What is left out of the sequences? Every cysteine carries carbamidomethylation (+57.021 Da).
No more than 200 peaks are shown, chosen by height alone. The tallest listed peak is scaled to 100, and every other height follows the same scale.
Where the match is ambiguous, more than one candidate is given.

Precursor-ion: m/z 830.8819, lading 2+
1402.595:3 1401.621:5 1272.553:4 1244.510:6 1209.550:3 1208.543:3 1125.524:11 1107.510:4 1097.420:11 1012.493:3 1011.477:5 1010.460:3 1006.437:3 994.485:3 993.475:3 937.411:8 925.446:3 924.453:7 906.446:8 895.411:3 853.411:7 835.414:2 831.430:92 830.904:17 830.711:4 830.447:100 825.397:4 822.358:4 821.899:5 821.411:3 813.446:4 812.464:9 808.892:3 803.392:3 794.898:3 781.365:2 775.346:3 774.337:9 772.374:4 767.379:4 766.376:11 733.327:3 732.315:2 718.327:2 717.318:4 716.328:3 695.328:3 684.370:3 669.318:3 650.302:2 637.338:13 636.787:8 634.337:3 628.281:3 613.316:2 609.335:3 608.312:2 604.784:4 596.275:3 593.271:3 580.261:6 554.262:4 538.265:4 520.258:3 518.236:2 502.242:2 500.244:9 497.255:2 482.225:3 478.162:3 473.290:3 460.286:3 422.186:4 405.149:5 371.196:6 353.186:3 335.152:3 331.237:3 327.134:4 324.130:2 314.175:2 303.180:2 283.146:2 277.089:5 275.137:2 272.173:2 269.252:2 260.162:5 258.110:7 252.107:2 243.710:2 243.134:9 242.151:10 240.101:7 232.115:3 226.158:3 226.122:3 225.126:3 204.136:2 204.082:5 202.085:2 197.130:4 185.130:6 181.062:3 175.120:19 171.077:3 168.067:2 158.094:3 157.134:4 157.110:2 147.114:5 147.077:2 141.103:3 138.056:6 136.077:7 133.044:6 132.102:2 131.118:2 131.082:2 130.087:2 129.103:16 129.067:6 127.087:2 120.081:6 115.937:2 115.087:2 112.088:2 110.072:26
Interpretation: LAESHVESASNM[+15.9949]EQL 99%
Molecular formula: C67H109N19O28S | Calculated mass: 1659.7410 Da | Precursor mass error: +5.0 ppm | Bond coverage: 13 of 14 | Protein's organism: Homo sapiens | Specificity: one end was not made by the enzyme
Peak annotations: Imm-H 110.072; b6 637.338; b7 766.376; b11 1125.524; y2-H2O 242.151; y2-NH3 243.134; y14++ 774.337; b12++ 636.787; b9-H2O 906.446; b9 924.453; b8 853.411; b2 185.130; y3-H2O 371.196; internal M[+15.9949]EQ 405.149; y2 260.162; b13 1401.621; b10 1011.477; p-NH3++ 822.358; a2 157.134; b5 538.265; b11-H2O++ 554.262; b12 1272.553; b11-H2O 1107.510; b7 13C 767.379; b12-NH3++ 628.281; internal SNM[+15.9949]E 478.162; y9-H2O 1006.437; b10-H2O 993.475; b10-H2O 13C 994.485; a6 609.335; b5-H2O 520.258; b8-H2O 835.414; y1 132.102; y4-H2O 518.236; b3 314.175

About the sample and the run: organism=Homo sapiens. Sample details: material: integrin adhesion complexes from keratinocytes; time: 72 h culture; extract: DTBP-crosslinked integrin adhesion complex isolation, in-gel trypsin digestion. The digest was prepared with trypsin. Data were collected on Q Exactive HF.